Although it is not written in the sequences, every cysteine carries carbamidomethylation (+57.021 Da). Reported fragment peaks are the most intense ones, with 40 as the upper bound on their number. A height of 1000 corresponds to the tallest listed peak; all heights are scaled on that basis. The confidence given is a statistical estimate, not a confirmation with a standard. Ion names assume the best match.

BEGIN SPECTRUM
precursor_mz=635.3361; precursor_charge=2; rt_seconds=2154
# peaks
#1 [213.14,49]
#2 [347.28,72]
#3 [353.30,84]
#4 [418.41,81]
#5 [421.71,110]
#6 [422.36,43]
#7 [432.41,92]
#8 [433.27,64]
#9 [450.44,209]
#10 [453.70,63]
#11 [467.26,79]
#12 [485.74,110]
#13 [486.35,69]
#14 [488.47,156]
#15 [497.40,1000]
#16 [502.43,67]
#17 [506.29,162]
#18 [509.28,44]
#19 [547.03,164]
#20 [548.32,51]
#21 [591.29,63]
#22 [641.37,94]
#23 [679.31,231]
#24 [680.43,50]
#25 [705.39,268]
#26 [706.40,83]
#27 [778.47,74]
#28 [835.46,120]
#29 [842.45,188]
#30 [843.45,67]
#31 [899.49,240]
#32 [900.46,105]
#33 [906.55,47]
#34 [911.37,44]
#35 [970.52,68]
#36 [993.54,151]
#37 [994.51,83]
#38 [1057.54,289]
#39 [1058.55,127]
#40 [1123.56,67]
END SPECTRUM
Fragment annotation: y3 +SIK (347.28); y5 +PM[Oxidation] (591.29); y6 +N (705.39); y7 +H (842.45); y7^2+ (421.71); y8 +G (899.49); y8^2+ (450.44); y9 +A (970.52); y9^2+ (485.74); y10 +S (1057.54); b2 +LV (213.14); b7 (679.31); b11 (1123.56); b6-NH3 (548.32); b9-NH3 (906.55); b10-NH3 (993.54); b4-H2O or y6^2+ (353.30); b7 isotope (680.43); y6 isotope (706.40); y7 isotope (843.45); y8 isotope (900.46); b10-NH3 isotope (994.51); y10 isotope (1058.55)
Match: LVSAGHNPM[Oxidation]SIK
P(correct): 0.99
Modified residues: oxidation on M9
Chemical formula: C54H92N16O17S
Theoretical neutral mass: 1268.6547 Da
Error: +2.3 ppm
Backbone bonds with an ion: 8 of 11
Protein: Chaperonin GroEL (groEL, Q6MRI1)
Residues: 105-116
Order not shown by the fragments: L1-V2, P8-M9, S10-I11

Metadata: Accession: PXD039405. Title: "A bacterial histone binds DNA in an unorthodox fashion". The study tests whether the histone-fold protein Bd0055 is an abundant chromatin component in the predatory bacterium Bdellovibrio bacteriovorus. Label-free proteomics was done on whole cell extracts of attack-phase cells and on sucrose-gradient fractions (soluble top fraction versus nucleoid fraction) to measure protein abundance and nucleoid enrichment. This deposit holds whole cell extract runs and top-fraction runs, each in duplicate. Experimental condition: organism: Bdellovibrio bacteriovorus; material: cells; extract: sucrose gradient top fraction (soluble cytosolic proteins); method: LTQ Orbitrap Velos, CID, 120 min stepped gradient. Cleaved with trypsin. Fragment ions were generated by CID. Fragment m/z values are accurate only to about 0.5.